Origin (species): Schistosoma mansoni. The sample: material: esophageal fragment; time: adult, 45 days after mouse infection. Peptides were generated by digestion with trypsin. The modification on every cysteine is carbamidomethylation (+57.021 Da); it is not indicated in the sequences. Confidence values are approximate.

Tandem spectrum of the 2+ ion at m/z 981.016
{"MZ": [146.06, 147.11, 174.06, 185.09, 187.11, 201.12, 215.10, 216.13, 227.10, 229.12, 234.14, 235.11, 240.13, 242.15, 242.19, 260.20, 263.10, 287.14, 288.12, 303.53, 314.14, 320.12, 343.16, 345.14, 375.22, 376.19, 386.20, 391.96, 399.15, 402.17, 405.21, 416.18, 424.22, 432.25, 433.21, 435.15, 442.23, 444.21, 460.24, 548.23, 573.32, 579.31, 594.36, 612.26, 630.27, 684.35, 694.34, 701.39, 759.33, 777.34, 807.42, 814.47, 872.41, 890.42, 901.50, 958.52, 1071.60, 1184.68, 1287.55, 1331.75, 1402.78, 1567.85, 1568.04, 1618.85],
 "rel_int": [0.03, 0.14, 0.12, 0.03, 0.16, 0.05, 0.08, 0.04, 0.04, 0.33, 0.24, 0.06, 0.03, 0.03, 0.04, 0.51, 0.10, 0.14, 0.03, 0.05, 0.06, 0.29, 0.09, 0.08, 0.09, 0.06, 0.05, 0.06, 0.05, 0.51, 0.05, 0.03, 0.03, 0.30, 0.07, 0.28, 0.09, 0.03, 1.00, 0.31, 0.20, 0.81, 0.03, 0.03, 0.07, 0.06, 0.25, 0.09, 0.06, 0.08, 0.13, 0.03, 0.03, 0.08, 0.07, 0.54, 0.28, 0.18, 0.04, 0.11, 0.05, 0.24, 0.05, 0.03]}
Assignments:
147.11: y1
234.14: y2
460.24: y4
573.32: y5
701.39: y6
814.47: y7
901.50: y8
958.52: y9
1071.60: y10
1184.68: y11
1331.75: y12
1402.78: y13
215.10: b2
343.16: b3
444.21: b4
630.27: b6
777.34: b7
890.42: b8
216.13: y2-H2O
442.23: y4-H2O
684.35: y6-NH3
612.26: b6-H2O
759.33: b7-H2O
872.41: b8-H2O
187.11: a2
201.12: int(SI)
227.10: int(PE)
242.15: int(IQ)
288.12: int(TDA)
314.14: int(PES)
345.14: int(QTD)
386.20: int(GSIQ)
416.18: int(QTDA)
Peptide: DVQTDAFLLGSIQLPESK
Match confidence: near certain, 99%
PTMs: none
Chemical formula: C87H141N21O30
Theoretical neutral mass: 1960.0153 Da
Share of listed intensity explained: 45%
Bond coverage: 15 of 17
Neutral mass: 1960.017 Da